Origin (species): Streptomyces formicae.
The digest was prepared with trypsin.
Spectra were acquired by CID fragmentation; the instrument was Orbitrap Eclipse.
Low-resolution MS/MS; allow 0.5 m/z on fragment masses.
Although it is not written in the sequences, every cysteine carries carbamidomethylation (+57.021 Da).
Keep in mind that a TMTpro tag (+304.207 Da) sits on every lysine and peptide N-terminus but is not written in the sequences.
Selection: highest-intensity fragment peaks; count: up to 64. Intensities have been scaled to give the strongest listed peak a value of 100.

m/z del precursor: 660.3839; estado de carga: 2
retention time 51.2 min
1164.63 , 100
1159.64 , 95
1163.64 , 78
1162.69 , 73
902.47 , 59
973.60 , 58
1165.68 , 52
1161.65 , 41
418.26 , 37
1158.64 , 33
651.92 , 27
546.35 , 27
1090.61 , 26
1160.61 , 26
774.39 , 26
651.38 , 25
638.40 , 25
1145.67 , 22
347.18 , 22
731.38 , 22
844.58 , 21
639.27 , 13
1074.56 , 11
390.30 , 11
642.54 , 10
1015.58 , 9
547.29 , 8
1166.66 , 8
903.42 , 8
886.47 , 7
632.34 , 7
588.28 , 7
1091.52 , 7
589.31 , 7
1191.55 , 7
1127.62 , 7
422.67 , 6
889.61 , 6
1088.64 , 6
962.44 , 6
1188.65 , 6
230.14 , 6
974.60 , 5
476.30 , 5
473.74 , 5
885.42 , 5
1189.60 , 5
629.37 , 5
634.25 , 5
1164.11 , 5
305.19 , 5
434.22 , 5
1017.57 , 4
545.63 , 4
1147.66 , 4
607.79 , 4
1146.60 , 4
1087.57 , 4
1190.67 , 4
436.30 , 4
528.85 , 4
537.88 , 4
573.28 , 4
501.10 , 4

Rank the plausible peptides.
LQGQIETAR
P(correct): 0.99

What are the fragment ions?
| m/z | ion |
|---|---|
| 347.18 | y3 |
| 390.30 | a1 |
| 418.26 | b1 |
| 476.30 | y4 |
| 546.35 | b2 |
| 547.29 | b2 iso1 |
| 651.38 | parent-H2O^2+ |
| 731.38 | b4 |
| 774.39 | y7 |
| 844.58 | b5 |
| 885.42 | y8-NH3 |
| 902.47 | y8 |
| 903.42 | y8 iso1 |
| 973.60 | b6 |
| 974.60 | b6 iso1 |
| 1074.56 | b7 |
| 1127.62 | b8-H2O |
| 1145.67 | b8 |
| 1146.60 | b8 iso1 |

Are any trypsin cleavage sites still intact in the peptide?
Missed cleavages: none.